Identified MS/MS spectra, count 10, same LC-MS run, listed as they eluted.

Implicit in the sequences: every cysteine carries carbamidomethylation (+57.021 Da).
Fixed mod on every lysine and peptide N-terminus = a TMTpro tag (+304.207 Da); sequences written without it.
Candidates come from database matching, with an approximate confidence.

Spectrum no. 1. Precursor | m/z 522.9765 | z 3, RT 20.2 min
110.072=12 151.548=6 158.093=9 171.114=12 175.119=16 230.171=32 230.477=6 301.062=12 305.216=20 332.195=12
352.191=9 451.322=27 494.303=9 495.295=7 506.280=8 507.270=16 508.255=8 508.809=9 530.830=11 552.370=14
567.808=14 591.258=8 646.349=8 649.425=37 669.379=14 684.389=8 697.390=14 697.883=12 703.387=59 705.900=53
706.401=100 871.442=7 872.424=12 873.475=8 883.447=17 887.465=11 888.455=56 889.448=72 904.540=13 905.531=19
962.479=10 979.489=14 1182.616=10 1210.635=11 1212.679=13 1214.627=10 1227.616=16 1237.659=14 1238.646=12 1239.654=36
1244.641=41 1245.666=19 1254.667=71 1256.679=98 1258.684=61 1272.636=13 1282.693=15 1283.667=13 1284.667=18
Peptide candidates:
1. SDRGPTPTK	0.90
Bonds covered: 5 of 8
Annotation:
110.072=12 [unknown] 151.548=6 [unknown] 158.093=9 [unknown] 171.114=12 [unknown] 175.119=16 [unknown] 230.171=32 [unknown] 230.477=6 [unknown] 301.062=12 [unknown] 305.216=20 [intact tag] 332.195=12 [b3^2]
352.191=9 [b4-NH3^2] 451.322=27 [y1] 494.303=9 [unknown] 495.295=7 [unknown] 506.280=8 [unknown] 507.270=16 [b2] 508.255=8 [unknown] 508.809=9 [unknown] 530.830=11 [y7^2] 552.370=14 [y2]
567.808=14 [unknown] 591.258=8 [unknown] 646.349=8 [b3-NH3] 649.425=37 [y3] 669.379=14 [unknown] 684.389=8 [unknown] 697.390=14 [unknown] 697.883=12 [unknown] 703.387=59 [unknown] 705.900=53 [unknown]
706.401=100 [unknown] 871.442=7 [unknown] 872.424=12 [unknown] 873.475=8 [unknown] 883.447=17 [unknown] 887.465=11 [unknown] 888.455=56 [unknown] 889.448=72 [unknown] 904.540=13 [y6] 905.531=19 [unknown]
962.479=10 [unknown] 979.489=14 [unknown] 1182.616=10 [unknown] 1210.635=11 [unknown] 1212.679=13 [unknown] 1214.627=10 [unknown] 1227.616=16 [unknown] 1237.659=14 [unknown] 1238.646=12 [unknown] 1239.654=36 [unknown]
1244.641=41 [unknown] 1245.666=19 [unknown] 1254.667=71 [unknown] 1256.679=98 [unknown] 1258.684=61 [unknown] 1272.636=13 [unknown] 1282.693=15 [unknown] 1283.667=13 [unknown] 1284.667=18 [unknown]

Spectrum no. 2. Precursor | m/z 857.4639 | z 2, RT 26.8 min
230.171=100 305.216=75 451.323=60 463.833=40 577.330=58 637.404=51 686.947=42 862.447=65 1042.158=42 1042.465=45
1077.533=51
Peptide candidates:
1. SGGAGGGNTNWK	0.90
Bonds covered: 4 of 11
Annotation:
230.171=100 [unknown] 305.216=75 [intact tag] 451.323=60 [y1] 463.833=40 [unknown] 577.330=58 [b4] 637.404=51 [y2] 686.947=42 [unknown] 862.447=65 [b8] 1042.158=42 [unknown] 1042.465=45 [unknown]
1077.533=51 [b10]

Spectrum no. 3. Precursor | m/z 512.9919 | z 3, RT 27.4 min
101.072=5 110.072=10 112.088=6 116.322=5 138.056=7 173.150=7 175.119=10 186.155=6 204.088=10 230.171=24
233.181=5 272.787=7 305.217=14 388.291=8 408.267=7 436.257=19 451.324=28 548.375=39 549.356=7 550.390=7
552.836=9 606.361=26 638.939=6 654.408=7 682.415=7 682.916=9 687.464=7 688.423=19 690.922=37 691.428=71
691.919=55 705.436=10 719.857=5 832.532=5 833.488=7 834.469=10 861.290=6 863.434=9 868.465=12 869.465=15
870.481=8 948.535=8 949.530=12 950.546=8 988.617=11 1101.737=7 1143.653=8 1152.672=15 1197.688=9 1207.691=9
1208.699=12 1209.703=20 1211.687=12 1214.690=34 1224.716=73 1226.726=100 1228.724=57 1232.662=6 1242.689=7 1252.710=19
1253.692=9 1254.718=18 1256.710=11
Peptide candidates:
1. MLGVQRPK	0.90
Bonds covered: 7 of 7
Annotation:
101.072=5 [immonium Q] 110.072=10 [unknown] 112.088=6 [immonium R-NH3] 116.322=5 [unknown] 138.056=7 [unknown] 173.150=7 [unknown] 175.119=10 [unknown] 186.155=6 [unknown] 204.088=10 [unknown] 230.171=24 [unknown]
233.181=5 [unknown] 272.787=7 [unknown] 305.217=14 [intact tag] 388.291=8 [unknown] 408.267=7 [a1] 436.257=19 [b1] 451.324=28 [y1] 548.375=39 [y2] 549.356=7 [unknown] 550.390=7 [unknown]
552.836=9 [unknown] 606.361=26 [b3] 638.939=6 [unknown] 654.408=7 [unknown] 682.415=7 [unknown] 682.916=9 [unknown] 687.464=7 [unknown] 688.423=19 [unknown] 690.922=37 [unknown] 691.428=71 [unknown]
691.919=55 [unknown] 705.436=10 [b4] 719.857=5 [unknown] 832.532=5 [y4] 833.488=7 [b5] 834.469=10 [unknown] 861.290=6 [unknown] 863.434=9 [unknown] 868.465=12 [unknown] 869.465=15 [unknown]
870.481=8 [unknown] 948.535=8 [unknown] 949.530=12 [unknown] 950.546=8 [unknown] 988.617=11 [y6] 1101.737=7 [unknown] 1143.653=8 [unknown] 1152.672=15 [unknown] 1197.688=9 [unknown] 1207.691=9 [unknown]
1208.699=12 [unknown] 1209.703=20 [unknown] 1211.687=12 [unknown] 1214.690=34 [unknown] 1224.716=73 [unknown] 1226.726=100 [unknown] 1228.724=57 [unknown] 1232.662=6 [unknown] 1242.689=7 [unknown] 1252.710=19 [unknown]
1253.692=9 [unknown] 1254.718=18 [unknown] 1256.710=11 [unknown]

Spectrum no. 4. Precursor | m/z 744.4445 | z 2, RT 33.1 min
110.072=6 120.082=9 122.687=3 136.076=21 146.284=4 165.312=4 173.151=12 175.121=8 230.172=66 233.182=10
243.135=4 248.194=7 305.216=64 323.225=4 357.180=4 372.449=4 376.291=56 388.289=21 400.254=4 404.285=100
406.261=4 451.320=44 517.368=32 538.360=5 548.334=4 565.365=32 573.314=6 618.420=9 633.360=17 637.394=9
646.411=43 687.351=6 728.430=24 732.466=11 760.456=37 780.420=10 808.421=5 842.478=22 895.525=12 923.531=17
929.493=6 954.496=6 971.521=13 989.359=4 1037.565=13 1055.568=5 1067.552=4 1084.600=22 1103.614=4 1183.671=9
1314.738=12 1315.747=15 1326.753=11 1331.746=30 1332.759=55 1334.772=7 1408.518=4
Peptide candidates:
1. VLENYNK	0.99
Bonds covered: 6 of 6
Annotation:
110.072=6 [unknown] 120.082=9 [unknown] 122.687=3 [unknown] 136.076=21 [immonium Y] 146.284=4 [unknown] 165.312=4 [unknown] 173.151=12 [unknown] 175.121=8 [unknown] 230.172=66 [unknown] 233.182=10 [unknown]
243.135=4 [int. LE] 248.194=7 [unknown] 305.216=64 [intact tag] 323.225=4 [unknown] 357.180=4 [int. LEN] 372.449=4 [unknown] 376.291=56 [a1] 388.289=21 [unknown] 400.254=4 [unknown] 404.285=100 [b1]
406.261=4 [unknown] 451.320=44 [y1] 517.368=32 [b2] 538.360=5 [unknown] 548.334=4 [y2-NH3] 565.365=32 [y2] 573.314=6 [unknown] 618.420=9 [a3] 633.360=17 [unknown] 637.394=9 [unknown]
646.411=43 [b3] 687.351=6 [unknown] 728.430=24 [y3] 732.466=11 [a4] 760.456=37 [b4] 780.420=10 [unknown] 808.421=5 [unknown] 842.478=22 [y4] 895.525=12 [a5] 923.531=17 [b5]
929.493=6 [unknown] 954.496=6 [y5-NH3] 971.521=13 [y5] 989.359=4 [unknown] 1037.565=13 [b6] 1055.568=5 [unknown] 1067.552=4 [unknown] 1084.600=22 [y6] 1103.614=4 [unknown] 1183.671=9 [unknown]
1314.738=12 [unknown] 1315.747=15 [unknown] 1326.753=11 [unknown] 1331.746=30 [unknown] 1332.759=55 [unknown] 1334.772=7 [unknown] 1408.518=4 [unknown]

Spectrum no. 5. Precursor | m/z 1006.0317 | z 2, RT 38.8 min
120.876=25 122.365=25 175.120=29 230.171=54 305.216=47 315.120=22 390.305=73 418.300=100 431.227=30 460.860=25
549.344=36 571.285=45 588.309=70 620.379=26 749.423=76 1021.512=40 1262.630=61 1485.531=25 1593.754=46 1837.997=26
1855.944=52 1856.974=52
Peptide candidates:
1. IMAELQGSSTTPQTSR	0.90
Bonds covered: 6 of 15
Annotation:
120.876=25 [unknown] 122.365=25 [unknown] 175.120=29 [y1] 230.171=54 [unknown] 305.216=47 [intact tag] 315.120=22 [unknown] 390.305=73 [a1] 418.300=100 [b1] 431.227=30 [unknown] 460.860=25 [unknown]
549.344=36 [b2] 571.285=45 [y5-NH3] 588.309=70 [y5] 620.379=26 [b3] 749.423=76 [b4] 1021.512=40 [unknown] 1262.630=61 [y12] 1485.531=25 [unknown] 1593.754=46 [y15] 1837.997=26 [unknown]
1855.944=52 [unknown] 1856.974=52 [unknown]

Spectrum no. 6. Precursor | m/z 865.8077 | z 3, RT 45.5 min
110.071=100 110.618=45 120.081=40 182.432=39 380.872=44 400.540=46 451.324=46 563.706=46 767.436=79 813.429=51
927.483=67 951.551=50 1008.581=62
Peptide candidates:
1. YEVALAGPALELHNCMAK	0.90
Bonds covered: 6 of 17
Annotation:
110.071=100 [immonium H] 110.618=45 [unknown] 120.081=40 [unknown] 182.432=39 [unknown] 380.872=44 [unknown] 400.540=46 [unknown] 451.324=46 [y1] 563.706=46 [unknown] 767.436=79 [b4] 813.429=51 [y4]
927.483=67 [y5] 951.551=50 [b6] 1008.581=62 [b7]

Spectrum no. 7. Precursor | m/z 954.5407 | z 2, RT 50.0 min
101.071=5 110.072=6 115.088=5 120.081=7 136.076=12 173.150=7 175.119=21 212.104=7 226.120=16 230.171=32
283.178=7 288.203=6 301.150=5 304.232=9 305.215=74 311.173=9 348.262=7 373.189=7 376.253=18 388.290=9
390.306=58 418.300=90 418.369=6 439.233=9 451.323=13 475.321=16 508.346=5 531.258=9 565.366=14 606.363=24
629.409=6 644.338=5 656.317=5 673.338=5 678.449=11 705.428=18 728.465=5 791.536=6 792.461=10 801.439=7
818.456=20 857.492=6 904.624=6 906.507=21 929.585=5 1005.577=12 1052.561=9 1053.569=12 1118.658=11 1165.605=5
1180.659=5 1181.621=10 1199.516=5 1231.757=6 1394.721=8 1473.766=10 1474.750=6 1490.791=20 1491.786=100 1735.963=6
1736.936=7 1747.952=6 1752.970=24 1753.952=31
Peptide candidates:
1. LPGGVQSFPQFSALR	0.90
Bonds covered: 6 of 14
Annotation:
101.071=5 [immonium Q] 110.072=6 [unknown] 115.088=5 [unknown] 120.081=7 [immonium F] 136.076=12 [unknown] 173.150=7 [unknown] 175.119=21 [y1] 212.104=7 [int. PGG] 226.120=16 [unknown] 230.171=32 [unknown]
283.178=7 [unknown] 288.203=6 [y2] 301.150=5 [unknown] 304.232=9 [unknown] 305.215=74 [intact tag] 311.173=9 [int. PGGV] 348.262=7 [unknown] 373.189=7 [int. FPQ] 376.253=18 [unknown] 388.290=9 [unknown]
390.306=58 [a1] 418.300=90 [b1] 418.369=6 [unknown] 439.233=9 [int. PGGVQ] 451.323=13 [unknown] 475.321=16 [unknown] 508.346=5 [unknown] 531.258=9 [int. PQFSA] 565.366=14 [unknown] 606.363=24 [unknown]
629.409=6 [unknown] 644.338=5 [unknown] 656.317=5 [unknown] 673.338=5 [unknown] 678.449=11 [unknown] 705.428=18 [unknown] 728.465=5 [b5] 791.536=6 [unknown] 792.461=10 [unknown] 801.439=7 [y7-NH3]
818.456=20 [y7] 857.492=6 [unknown] 904.624=6 [unknown] 906.507=21 [unknown] 929.585=5 [unknown] 1005.577=12 [unknown] 1052.561=9 [y9] 1053.569=12 [unknown] 1118.658=11 [unknown] 1165.605=5 [unknown]
1180.659=5 [unknown] 1181.621=10 [unknown] 1199.516=5 [unknown] 1231.757=6 [unknown] 1394.721=8 [unknown] 1473.766=10 [y14-NH3] 1474.750=6 [unknown] 1490.791=20 [y14] 1491.786=100 [unknown] 1735.963=6 [unknown]
1736.936=7 [unknown] 1747.952=6 [unknown] 1752.970=24 [unknown] 1753.952=31 [unknown]
Likely also present: AVMVSNVLLINK/2 at m/z 955.10, with y1 451.323, b2 475.321, y2 565.366, b3 606.363, y3 678.449, b4 705.428, y4 791.536, b5 792.461, y5 904.624, b6 906.507, b7 1005.577, b8 1118.658

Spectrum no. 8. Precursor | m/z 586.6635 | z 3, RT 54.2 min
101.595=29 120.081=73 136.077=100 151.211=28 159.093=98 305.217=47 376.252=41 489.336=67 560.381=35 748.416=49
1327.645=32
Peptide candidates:
1. AIAYTWFNLQAR	0.90
Bonds covered: 4 of 11
Annotation:
101.595=29 [unknown] 120.081=73 [immonium F] 136.077=100 [immonium Y] 151.211=28 [unknown] 159.093=98 [immonium W] 305.217=47 [intact tag] 376.252=41 [b1] 489.336=67 [b2] 560.381=35 [b3] 748.416=49 [y6]
1327.645=32 [unknown]

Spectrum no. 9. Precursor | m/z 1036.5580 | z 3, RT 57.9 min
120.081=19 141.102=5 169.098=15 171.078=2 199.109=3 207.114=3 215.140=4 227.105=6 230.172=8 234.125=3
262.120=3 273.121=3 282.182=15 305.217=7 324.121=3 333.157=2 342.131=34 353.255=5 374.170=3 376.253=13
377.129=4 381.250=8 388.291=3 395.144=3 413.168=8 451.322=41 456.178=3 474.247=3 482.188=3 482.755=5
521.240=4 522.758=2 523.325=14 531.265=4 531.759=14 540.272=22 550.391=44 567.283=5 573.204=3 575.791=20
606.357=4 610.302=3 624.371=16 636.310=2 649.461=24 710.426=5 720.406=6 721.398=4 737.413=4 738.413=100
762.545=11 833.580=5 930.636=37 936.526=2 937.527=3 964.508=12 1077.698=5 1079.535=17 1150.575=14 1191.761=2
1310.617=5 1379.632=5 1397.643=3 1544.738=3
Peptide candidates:
1. AFTNPEDACSFITSANFPALVVK	0.99
Bonds covered: 17 of 22
Annotation:
120.081=19 [immonium F] 141.102=5 [int. PA-CO] 169.098=15 [int. PA] 171.078=2 [unknown] 199.109=3 [int. PE-CO] 207.114=3 [unknown] 215.140=4 [int. IT] 227.105=6 [int. PE] 230.172=8 [unknown] 234.125=3 [int. NF-CO]
262.120=3 [int. NF] 273.121=3 [int. SAN] 282.182=15 [int. PAL] 305.217=7 [intact tag] 324.121=3 [int. PED-H2O] 333.157=2 [int. ANF] 342.131=34 [int. PED] 353.255=5 [unknown] 374.170=3 [int. TSAN] 376.253=13 [b1]
377.129=4 [int. CSF-H2O] 381.250=8 [int. PALV] 388.291=3 [unknown] 395.144=3 [int. CSF] 413.168=8 [int. PEDA] 451.322=41 [y1] 456.178=3 [int. NPED] 474.247=3 [unknown] 482.188=3 [unknown] 482.755=5 [unknown]
521.240=4 [unknown] 522.758=2 [unknown] 523.325=14 [b2] 531.265=4 [unknown] 531.759=14 [unknown] 540.272=22 [unknown] 550.391=44 [y2] 567.283=5 [unknown] 573.204=3 [int. PEDAC] 575.791=20 [unknown]
606.357=4 [b3-H2O] 610.302=3 [unknown] 624.371=16 [b3] 636.310=2 [unknown] 649.461=24 [y3] 710.426=5 [unknown] 720.406=6 [b4-H2O] 721.398=4 [unknown] 737.413=4 [unknown] 738.413=100 [b4]
762.545=11 [y4] 833.580=5 [y5] 930.636=37 [y6] 936.526=2 [unknown] 937.527=3 [unknown] 964.508=12 [b6] 1077.698=5 [y7] 1079.535=17 [b7] 1150.575=14 [b8] 1191.761=2 [y8]
1310.617=5 [b9] 1379.632=5 [b10-H2O] 1397.643=3 [b10] 1544.738=3 [unknown]

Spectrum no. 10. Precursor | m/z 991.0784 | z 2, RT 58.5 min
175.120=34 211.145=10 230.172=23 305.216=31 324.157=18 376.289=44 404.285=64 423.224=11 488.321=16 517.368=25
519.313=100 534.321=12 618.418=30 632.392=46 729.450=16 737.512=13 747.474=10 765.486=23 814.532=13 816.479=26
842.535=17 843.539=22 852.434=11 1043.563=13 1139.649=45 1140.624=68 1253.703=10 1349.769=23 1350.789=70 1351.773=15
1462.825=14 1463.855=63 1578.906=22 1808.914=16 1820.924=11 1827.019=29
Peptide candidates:
1. VDLPLPPEVWTAALR	0.99
Bonds covered: 7 of 14
Annotation:
175.120=34 [y1] 211.145=10 [unknown] 230.172=23 [unknown] 305.216=31 [intact tag] 324.157=18 [int. PPE] 376.289=44 [a1] 404.285=64 [b1] 423.224=11 [int. PPEV] 488.321=16 [unknown] 517.368=25 [unknown]
519.313=100 [b2] 534.321=12 [unknown] 618.418=30 [unknown] 632.392=46 [b3] 729.450=16 [b4] 737.512=13 [unknown] 747.474=10 [unknown] 765.486=23 [unknown] 814.532=13 [unknown] 816.479=26 [y7]
842.535=17 [b5] 843.539=22 [unknown] 852.434=11 [unknown] 1043.563=13 [unknown] 1139.649=45 [unknown] 1140.624=68 [unknown] 1253.703=10 [unknown] 1349.769=23 [y12] 1350.789=70 [unknown] 1351.773=15 [unknown]
1462.825=14 [unknown] 1463.855=63 [unknown] 1578.906=22 [unknown] 1808.914=16 [unknown] 1820.924=11 [unknown] 1827.019=29 [unknown]

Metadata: The sample material stems from Mus musculus. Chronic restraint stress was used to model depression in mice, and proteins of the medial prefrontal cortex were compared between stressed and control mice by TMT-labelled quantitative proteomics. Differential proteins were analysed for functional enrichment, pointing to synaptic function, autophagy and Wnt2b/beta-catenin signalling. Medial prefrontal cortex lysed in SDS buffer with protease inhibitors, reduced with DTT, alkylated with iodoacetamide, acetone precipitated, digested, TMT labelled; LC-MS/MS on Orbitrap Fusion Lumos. Sample details: material: medial prefrontal cortex. Proteolytic enzyme: trypsin. MS used: Orbitrap Fusion Lumos.